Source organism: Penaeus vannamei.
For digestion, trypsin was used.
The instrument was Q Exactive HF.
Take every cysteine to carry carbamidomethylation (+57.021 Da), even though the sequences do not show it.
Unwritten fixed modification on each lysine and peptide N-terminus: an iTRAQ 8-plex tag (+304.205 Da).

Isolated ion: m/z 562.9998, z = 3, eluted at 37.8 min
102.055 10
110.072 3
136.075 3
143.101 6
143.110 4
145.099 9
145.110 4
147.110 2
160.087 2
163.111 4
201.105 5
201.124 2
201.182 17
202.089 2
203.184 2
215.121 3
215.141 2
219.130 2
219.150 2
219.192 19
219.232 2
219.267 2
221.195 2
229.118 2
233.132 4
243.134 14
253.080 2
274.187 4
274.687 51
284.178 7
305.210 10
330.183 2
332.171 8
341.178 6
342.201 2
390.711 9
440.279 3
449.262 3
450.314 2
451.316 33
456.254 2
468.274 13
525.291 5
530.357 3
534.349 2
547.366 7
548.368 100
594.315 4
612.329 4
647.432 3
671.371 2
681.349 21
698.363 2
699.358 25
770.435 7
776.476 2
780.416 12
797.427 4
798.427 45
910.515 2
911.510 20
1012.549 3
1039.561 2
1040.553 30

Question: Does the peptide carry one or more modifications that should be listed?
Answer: No, none to report.

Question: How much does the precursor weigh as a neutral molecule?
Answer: Using (m/z − 1.00728) × 3, the mass is 1685.978 Da.

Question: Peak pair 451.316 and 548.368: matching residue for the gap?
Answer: Peak-to-peak difference 97.052; matches proline (P), residue mass 97.053.

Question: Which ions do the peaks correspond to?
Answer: y1 451.316, y2 548.368, y2++ 274.687, y3 647.432, y4 776.476, b1 468.274, b2 525.291, b3 612.329, b4 699.358, b5 798.427, b6 911.510, b7 1040.553, y2-H2O 530.357, b3-H2O 594.315, b4-H2O 681.349, b5-H2O 780.416, a1 440.279, a5 770.435, a7 1012.549, internal EV-CO 201.124, internal EV 229.118, internal LE 243.134, internal VLE 342.201, imm E 102.055, imm Y 136.075, cleaved tag 305.210

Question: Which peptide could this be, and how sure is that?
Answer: YGSSVLEVPK
P(correct): 99%
Also possible: n/a

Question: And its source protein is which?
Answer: glutamine--fructose-6-phosphate transaminase (isomerizing) (C7M84_025573, A0A423TXW9), residues 601 to 610.

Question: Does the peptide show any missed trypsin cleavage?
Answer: The peptide contains none.